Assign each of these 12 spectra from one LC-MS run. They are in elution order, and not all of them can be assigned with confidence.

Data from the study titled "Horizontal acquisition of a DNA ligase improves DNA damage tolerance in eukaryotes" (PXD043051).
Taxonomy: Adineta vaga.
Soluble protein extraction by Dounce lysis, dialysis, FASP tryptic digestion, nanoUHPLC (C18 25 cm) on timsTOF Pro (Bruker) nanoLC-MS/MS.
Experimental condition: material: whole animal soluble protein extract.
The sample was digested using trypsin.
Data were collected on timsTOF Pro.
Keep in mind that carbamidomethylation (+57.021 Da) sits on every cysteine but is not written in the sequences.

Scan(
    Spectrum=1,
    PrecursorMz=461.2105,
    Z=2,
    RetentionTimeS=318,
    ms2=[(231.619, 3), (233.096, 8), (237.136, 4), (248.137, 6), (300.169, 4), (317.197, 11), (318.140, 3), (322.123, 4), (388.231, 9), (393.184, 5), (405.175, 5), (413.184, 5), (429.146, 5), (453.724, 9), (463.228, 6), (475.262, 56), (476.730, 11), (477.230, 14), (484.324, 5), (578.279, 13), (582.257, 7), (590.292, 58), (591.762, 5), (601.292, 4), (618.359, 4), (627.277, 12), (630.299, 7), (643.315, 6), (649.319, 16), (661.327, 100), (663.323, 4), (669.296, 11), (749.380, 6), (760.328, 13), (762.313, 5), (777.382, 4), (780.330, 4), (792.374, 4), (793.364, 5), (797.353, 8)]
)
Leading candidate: EMADSAAAR
Confidence in the match: secure, 99%
What each peak is:
y3	317.197
y4	388.231
y5	475.262
y6	590.292
y7	661.327
y8	792.374
y3-NH3	300.169
y7-H2O	643.315
b4-H2O	429.146
a2	233.096

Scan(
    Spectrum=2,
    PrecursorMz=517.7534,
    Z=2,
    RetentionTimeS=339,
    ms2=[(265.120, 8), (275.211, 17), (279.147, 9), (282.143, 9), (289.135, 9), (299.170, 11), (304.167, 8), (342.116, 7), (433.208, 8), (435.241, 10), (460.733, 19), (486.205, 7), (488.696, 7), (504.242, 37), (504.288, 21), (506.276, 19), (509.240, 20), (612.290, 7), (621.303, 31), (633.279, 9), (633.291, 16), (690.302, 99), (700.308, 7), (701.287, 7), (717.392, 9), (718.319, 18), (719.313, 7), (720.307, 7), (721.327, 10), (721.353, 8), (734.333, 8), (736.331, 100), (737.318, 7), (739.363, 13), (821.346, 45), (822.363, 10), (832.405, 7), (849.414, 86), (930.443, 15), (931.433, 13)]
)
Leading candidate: NALDDACKK
Confidence in the match: secure, 99%
What each peak is:
y2	275.211
y3	435.241
y4	506.276
y5	621.303
y6	736.331
y7	849.414
y8++	460.733
b3	299.170
y6-H2O	718.319
y6-NH3	719.313
b3-NH3	282.143
parent-NH3++	509.240
internal CK	289.135

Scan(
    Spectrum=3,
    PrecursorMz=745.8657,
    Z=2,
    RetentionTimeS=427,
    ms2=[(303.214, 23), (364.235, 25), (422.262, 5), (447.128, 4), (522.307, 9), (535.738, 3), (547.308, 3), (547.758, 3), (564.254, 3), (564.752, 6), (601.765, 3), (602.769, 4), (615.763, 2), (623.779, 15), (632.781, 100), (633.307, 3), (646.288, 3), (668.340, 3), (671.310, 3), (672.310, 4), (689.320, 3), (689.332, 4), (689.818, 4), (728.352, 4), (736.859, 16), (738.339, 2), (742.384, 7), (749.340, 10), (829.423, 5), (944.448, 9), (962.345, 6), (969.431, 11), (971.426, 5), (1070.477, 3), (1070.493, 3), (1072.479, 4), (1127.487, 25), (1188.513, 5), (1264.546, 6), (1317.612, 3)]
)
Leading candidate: LLHGTVSYTNDDR
Confidence in the match: outside chance, 20%
Runners-up: LHLGTVSYTNDDR, outside chance, 20%; something else, uncertain, 60%
Two adjacent residues could be the other way round.
What each peak is, taking the likeliest candidate:
y8	969.431
y9	1070.477
y9++	535.738
y10	1127.487
y10++	564.254
y11	1264.546
y11++	632.781
y12++	689.320
b3	364.235
b5	522.307
y11-H2O++	623.779
parent-H2O++	736.859
y12++ iso1	689.818

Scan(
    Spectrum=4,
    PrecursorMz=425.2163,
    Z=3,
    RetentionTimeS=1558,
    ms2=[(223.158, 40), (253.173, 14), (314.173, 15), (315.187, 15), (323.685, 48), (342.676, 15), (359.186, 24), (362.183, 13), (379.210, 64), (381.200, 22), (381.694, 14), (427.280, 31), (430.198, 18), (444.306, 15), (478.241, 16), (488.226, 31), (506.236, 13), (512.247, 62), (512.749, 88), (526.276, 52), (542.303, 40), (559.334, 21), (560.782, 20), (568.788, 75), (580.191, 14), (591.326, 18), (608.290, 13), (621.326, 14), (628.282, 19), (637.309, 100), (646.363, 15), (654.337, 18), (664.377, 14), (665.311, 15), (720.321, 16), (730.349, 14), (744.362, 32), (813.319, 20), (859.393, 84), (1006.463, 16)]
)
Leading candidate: HLFDDSDIRR
Confidence in the match: secure, 98%
What each peak is:
y3	444.306
y4	559.334
y5	646.363
y5++	323.685
y6++	381.200
y8++	512.247
y9++	568.788
b5	628.282
y3-NH3	427.280
y4-NH3	542.303
y6-NH3	744.362
y7-NH3	859.393
y7-NH3++	430.198
y8-NH3	1006.463
a2	223.158

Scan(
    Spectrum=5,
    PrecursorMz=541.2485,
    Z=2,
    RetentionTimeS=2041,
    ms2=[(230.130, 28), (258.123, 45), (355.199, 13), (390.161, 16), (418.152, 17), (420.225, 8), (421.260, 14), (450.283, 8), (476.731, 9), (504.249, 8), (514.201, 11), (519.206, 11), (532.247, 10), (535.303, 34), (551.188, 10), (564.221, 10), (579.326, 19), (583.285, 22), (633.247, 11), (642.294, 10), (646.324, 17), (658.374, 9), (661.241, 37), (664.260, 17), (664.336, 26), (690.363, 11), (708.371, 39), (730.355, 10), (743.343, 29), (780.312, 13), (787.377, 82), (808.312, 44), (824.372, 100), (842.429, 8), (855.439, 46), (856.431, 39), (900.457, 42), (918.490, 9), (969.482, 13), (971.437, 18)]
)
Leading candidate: unknown

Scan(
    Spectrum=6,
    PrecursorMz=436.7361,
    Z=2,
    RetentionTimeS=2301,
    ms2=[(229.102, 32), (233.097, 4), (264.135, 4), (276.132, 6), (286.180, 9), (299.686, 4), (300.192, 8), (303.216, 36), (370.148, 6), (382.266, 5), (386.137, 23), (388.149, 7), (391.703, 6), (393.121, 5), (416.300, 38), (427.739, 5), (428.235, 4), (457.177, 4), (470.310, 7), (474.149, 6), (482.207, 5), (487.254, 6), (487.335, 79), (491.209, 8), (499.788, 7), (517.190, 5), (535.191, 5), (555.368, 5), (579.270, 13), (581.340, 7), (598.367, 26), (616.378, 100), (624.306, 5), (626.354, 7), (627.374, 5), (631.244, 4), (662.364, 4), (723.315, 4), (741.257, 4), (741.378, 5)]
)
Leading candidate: no peptide assigned

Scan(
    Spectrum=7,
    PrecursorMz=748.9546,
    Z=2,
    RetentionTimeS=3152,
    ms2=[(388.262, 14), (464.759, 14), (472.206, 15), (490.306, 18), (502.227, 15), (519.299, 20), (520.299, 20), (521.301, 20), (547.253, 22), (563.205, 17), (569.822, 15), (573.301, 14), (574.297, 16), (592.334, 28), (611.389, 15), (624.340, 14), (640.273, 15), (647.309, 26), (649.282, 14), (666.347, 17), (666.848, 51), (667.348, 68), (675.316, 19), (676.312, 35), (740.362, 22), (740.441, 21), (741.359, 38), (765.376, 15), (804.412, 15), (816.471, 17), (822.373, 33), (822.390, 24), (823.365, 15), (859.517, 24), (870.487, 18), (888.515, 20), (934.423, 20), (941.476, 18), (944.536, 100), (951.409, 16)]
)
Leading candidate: RQGTIFLAGPPLVK
Confidence in the match: outside chance, 30%
Runners-up: something else, favoured, 70%
What each peak is:
b7	816.471
b9	944.536
b10++	521.301
b11++	569.822
b8-NH3	870.487
parent-NH3++	740.441

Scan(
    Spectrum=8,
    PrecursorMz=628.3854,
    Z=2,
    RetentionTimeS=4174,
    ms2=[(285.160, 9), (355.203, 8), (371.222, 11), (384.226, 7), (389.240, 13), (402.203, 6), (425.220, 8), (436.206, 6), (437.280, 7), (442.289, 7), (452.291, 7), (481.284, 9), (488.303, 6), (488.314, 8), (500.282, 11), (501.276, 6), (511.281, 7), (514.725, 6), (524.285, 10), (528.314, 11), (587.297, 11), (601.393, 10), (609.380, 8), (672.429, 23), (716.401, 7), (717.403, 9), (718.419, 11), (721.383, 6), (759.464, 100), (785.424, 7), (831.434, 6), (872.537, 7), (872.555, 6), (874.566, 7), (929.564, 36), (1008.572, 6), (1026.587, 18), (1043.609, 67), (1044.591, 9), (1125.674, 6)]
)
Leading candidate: VINGLLSALLDK
Confidence in the match: probable, 85%
Runners-up: something else, outside chance, 15%
What each peak is:
y4	488.303
y7	759.464
y8	872.537
y9	929.564
y10	1043.609
b4	384.226
y7-H2O++	371.222
y10-NH3	1026.587

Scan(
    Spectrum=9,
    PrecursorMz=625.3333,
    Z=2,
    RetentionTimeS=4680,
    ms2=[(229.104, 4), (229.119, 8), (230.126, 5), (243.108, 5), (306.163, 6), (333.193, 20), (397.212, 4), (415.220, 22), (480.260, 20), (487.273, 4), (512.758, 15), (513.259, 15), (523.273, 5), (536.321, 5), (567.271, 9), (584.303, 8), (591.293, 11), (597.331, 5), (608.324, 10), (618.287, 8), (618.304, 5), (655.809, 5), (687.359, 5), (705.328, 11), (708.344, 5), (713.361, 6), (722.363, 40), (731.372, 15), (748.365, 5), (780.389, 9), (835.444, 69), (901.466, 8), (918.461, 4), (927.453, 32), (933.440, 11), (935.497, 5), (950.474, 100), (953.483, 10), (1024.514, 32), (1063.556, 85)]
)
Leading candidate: SVLDLNQFWK
Confidence in the match: secure, 99%
What each peak is:
y2	333.193
y3	480.260
y4	608.324
y5	722.363
y6	835.444
y7	950.474
y8	1063.556
b4	415.220
y4-NH3	591.293
y5-NH3	705.328
y7-NH3	933.440
y8-H2O++	523.273
b4-H2O	397.212
internal LD	229.119
internal NQ	243.108

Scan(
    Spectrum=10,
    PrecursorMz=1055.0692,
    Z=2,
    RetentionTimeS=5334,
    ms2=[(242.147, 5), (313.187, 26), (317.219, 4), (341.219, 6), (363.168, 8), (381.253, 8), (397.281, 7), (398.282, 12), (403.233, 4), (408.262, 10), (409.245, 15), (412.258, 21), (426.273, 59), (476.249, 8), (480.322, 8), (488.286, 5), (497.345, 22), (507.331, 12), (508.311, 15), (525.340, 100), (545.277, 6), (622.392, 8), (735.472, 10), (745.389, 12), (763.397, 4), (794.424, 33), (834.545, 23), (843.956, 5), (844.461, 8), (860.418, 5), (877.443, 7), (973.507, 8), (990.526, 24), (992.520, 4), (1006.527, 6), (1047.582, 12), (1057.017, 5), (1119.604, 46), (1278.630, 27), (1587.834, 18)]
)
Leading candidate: no reliable match

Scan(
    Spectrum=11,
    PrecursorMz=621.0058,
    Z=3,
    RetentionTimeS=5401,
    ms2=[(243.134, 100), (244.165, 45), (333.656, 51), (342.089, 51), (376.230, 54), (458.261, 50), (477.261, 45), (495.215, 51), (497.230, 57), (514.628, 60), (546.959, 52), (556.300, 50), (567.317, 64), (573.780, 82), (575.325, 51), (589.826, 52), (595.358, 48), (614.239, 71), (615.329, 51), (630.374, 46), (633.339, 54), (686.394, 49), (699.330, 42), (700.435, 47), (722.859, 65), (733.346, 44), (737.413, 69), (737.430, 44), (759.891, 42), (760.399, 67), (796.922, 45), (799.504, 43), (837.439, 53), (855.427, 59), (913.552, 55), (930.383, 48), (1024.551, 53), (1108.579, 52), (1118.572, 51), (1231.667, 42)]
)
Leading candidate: unidentified

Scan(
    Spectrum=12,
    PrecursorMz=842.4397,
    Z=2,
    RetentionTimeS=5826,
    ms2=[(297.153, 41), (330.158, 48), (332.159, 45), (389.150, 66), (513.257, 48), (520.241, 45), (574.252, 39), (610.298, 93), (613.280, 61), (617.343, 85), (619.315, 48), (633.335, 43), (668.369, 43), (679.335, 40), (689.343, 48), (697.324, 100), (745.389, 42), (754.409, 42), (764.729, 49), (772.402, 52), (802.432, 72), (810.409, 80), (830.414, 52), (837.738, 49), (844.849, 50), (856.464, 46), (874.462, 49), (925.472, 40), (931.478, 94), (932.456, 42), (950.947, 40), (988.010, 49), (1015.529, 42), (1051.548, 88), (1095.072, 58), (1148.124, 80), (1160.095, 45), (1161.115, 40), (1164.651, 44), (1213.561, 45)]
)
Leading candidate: not identified